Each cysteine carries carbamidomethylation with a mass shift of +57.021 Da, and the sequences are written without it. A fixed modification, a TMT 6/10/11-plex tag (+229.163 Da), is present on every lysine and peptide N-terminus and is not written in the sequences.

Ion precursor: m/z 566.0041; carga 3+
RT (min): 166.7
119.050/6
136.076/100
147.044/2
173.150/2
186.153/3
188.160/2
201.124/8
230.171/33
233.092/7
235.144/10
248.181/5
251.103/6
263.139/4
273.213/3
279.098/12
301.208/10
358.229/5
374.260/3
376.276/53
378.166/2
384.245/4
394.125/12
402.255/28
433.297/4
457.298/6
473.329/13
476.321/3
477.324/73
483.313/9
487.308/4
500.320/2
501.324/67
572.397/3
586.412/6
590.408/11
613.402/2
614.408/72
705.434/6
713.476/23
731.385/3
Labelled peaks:
m/z 376.276: y1
m/z 477.324: y2
m/z 590.408: y3
m/z 705.434: y4
m/z 301.208: b1
m/z 402.255: b2
m/z 501.324: b3
m/z 614.408: b4
m/z 713.476: b5
m/z 572.397: y3-H2O
m/z 384.245: b2-H2O
m/z 483.313: b3-H2O
m/z 273.213: a1
m/z 374.260: a2
m/z 473.329: a3
m/z 586.412: a4
m/z 201.124: int(TV)
m/z 235.144: int(VY-CO)
m/z 251.103: int(YD-CO)
m/z 263.139: int(VY)
m/z 279.098: int(YD)
m/z 378.166: int(VYD)
m/z 394.125: int(YDD)
m/z 136.076: imm. Y
m/z 230.171: intact tag
Proposed peptide: ATVIVYDDLTK, near certain
Modified residues: only the fixed ones; Calculated monoisotopic mass: 1694.9860 Da; Precursor error: +2.6 ppm; Explained intensity: 91%; Backbone bonds with an ion: 9 of 10; Observed mass: 1694.990 Da; Stretches of unproven order: Y6-D7

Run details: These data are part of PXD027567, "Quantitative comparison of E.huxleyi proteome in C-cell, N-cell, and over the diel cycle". Taxon: Emiliania huxleyi. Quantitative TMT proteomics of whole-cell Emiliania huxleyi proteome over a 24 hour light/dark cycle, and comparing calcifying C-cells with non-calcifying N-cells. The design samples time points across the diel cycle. Digestion protease: trypsin. Fragmentation was carried out by HCD, with Q Exactive HF as the instrument.